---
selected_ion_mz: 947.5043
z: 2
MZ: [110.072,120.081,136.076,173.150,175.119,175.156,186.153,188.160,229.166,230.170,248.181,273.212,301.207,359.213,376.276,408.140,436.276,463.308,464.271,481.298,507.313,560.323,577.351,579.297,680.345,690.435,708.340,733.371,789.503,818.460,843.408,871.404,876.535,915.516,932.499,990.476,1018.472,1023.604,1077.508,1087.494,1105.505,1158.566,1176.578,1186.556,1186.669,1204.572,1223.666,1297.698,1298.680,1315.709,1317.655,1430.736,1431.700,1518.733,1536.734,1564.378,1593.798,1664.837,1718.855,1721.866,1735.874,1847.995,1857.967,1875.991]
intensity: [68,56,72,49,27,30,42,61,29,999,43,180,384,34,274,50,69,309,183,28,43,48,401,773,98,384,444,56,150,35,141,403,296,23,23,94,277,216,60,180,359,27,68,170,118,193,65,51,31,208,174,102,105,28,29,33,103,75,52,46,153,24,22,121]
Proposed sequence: [TMT6plex]-AYDEYFSVLNSK[TMT6plex]
Confidence: firm, 99%
Molecular formula: C82[13C]8H134N16[15N]2O26; Precursor mass error: +0.8 ppm; Observed mass: 1892.994 Da; Order not shown by the fragments: none
Ions assigned: imm(F) (120.08), imm(Y) (136.08), tag ion (230.17), a1 (273.21), b1 (301.21), y1 (376.28), YDE internal (408.14), a2 (436.28), y2 (463.31), b2 (464.27), y3-NH3 (560.32), y3 (577.35), b3 (579.30), a4 (680.35), y4 (690.44), b4 (708.34), y5 (789.50), a5 (843.41), b5 (871.40), y6 (876.54), a6 (990.48), b6 (1018.47), y7 (1023.60), a7 (1077.51), b7-H2O (1087.49), b7 (1105.51), a8 (1176.58), b8-H2O (1186.56), y8 (1186.67), b8 (1204.57), y9-H2O (1297.70), y9-NH3 (1298.68), y9 (1315.71), b9 (1317.66), y10 (1430.74), b10 (1431.70), b11 (1518.73), y11 (1593.80)

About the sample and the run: Sample: Staphylococcus aureus. Two-dimensional thermal proteome profiling (temperature and ticagrelor concentration) was used to find proteins whose stability or abundance changes when Staphylococcus aureus lysate or live cells are exposed to the antiplatelet drug ticagrelor. This was part of a study of drug combinations in Gram-positive bacteria, where ticagrelor synergised with cationic antibiotics. Conditions of this sample: tmt mix: ticagrelor doses and temperatures (2D thermal proteome profiling). Enzyme used for proteolysis: trypsin. The spectra were recorded on Q Exactive.